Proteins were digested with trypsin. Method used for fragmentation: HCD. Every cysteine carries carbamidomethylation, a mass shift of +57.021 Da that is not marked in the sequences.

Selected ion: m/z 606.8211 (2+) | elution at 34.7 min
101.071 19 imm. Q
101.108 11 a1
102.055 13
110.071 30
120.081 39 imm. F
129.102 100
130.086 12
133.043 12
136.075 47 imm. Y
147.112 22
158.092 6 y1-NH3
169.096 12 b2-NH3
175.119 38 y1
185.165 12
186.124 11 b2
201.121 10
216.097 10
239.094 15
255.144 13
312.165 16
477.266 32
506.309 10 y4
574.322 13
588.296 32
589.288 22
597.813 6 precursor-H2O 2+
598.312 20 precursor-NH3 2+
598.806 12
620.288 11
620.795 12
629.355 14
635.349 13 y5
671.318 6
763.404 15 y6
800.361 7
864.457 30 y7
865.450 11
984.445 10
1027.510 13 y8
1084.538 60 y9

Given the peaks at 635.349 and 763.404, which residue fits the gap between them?
The distance between the peaks is 128.055, which fits the residue mass of glutamine (Q), 128.059.

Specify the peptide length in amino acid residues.
Peptide length = 10 residues.

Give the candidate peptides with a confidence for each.
1) KGYTQQ(+0.98)LAFR | 0.95

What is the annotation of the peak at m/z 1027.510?
That peak, m/z 1027.510, is y8: the last 8 residues (YTQQLAFR), charge 1+.

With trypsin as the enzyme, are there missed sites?
Yes, 1: after K1.